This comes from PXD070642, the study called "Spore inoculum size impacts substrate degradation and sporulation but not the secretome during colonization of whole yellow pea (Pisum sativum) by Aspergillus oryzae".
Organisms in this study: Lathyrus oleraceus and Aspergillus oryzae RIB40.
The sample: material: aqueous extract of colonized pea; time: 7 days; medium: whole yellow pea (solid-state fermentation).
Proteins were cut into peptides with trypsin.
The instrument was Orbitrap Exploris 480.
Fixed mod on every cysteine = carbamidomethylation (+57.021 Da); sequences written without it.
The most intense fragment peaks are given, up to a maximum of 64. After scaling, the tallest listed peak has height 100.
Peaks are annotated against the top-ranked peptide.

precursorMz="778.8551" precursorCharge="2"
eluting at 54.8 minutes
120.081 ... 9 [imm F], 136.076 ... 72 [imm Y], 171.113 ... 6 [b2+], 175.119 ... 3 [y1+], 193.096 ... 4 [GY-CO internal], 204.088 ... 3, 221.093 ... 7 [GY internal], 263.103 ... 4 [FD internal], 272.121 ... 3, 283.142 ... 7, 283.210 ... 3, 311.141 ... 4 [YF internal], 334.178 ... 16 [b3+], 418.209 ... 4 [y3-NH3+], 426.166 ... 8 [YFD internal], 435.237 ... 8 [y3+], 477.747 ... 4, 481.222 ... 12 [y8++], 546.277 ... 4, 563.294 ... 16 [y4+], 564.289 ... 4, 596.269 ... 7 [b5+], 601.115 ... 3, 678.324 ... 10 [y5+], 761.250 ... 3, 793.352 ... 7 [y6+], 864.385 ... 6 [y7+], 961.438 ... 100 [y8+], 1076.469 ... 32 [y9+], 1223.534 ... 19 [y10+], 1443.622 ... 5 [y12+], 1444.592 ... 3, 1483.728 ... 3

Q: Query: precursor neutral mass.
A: Take the m/z, subtract 1.00728, multiply what remains by 2, and you get 1555.696 Da.

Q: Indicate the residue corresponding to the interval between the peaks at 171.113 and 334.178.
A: The residue matching the gap of 163.065 is tyrosine (Y), residue mass 163.063.

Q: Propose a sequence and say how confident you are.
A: LGYFDPADDQPYR, secure

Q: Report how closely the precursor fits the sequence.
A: The deviation from the calculated m/z of 778.8544 is +0.9 ppm.

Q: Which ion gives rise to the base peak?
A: m/z 961.438 = y8+; the last 8 residues (PADDQPYR), charge 1+.